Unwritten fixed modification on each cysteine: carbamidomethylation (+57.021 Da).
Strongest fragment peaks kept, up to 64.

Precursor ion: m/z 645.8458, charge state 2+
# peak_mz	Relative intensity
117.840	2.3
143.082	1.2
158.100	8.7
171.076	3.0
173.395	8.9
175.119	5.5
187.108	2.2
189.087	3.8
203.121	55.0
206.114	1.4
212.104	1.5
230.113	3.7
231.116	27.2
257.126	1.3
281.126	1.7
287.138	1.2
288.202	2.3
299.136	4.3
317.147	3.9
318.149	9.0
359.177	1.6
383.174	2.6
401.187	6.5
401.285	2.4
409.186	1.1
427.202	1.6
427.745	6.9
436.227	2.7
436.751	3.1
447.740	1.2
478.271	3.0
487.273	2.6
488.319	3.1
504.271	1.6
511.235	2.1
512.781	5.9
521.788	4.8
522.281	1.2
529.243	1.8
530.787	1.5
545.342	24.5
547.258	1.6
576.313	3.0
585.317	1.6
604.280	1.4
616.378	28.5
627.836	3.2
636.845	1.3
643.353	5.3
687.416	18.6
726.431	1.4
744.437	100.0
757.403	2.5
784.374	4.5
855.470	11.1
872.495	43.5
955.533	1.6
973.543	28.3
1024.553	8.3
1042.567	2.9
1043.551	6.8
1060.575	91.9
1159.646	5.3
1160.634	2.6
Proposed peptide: MVSTQGAAGSIIR
Est. probability: 99%
Mods: none; Mass error: +0.7 ppm; Share of listed intensity explained: 88%; Backbone bonds with an ion: 12 of 12; Species: Ferrimicrobium acidiphilum; Precursor neutral mass: 1289.677 Da; Peptide ends: one end was not made by the enzyme; Stretches of unproven order: none
Fragment assignments: 143.082 -> int. AA, 171.076 -> int. ST-18, 175.119 -> y1, 187.108 -> int. VS, 189.087 -> int. ST, 203.121 -> a2, 212.104 -> int. TQ-18, 230.113 -> int. TQ, 231.116 -> b2, 257.126 -> int. QGA, 287.138 -> int. TQG, 288.202 -> y2, 299.136 -> int. STQ-18, 317.147 -> int. STQ, 318.149 -> b3, 401.187 -> b4-18, 401.285 -> y3, 427.745 -> y9-18^2+, 436.751 -> y9^2+, 478.271 -> y10-18^2+, 487.273 -> y10^2+, 488.319 -> y4, 521.788 -> y11-18^2+, 522.281 -> y11-17^2+, 529.243 -> b5-18, 530.787 -> y11^2+, 545.342 -> y5, 547.258 -> b5, 604.280 -> b6, 616.378 -> y6, 636.845 -> precursor-18^2+, 687.416 -> y7, 726.431 -> y8-18, 744.437 -> y8, 855.470 -> y9-17, 872.495 -> y9, 955.533 -> y10-18, 973.543 -> y10, 1042.567 -> y11-18, 1043.551 -> y11-17, 1060.575 -> y11, 1159.646 -> y12

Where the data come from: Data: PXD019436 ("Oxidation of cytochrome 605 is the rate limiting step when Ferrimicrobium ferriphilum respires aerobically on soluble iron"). organism=Ferrimicrobium acidiphilum DSM 19497. The study asks which respiratory proteins let the acidophilic actinobacterium Ferrimicrobium acidiphilum oxidise extracellular ferrous iron, combining in situ absorbance kinetics on intact cells with genomic and proteomic analysis. For the proteome, a single cell pellet was digested and fractionated offline into 12 fractions, each analysed by LC-MS/MS. Sample conditions: run type: fraction series; strain: DSM 19497; material: cells; fraction: basic reverse phase fraction 09. The peptides come from proteins digested with trypsin. The instrument was Orbitrap Fusion, and the fragmentation method was HCD.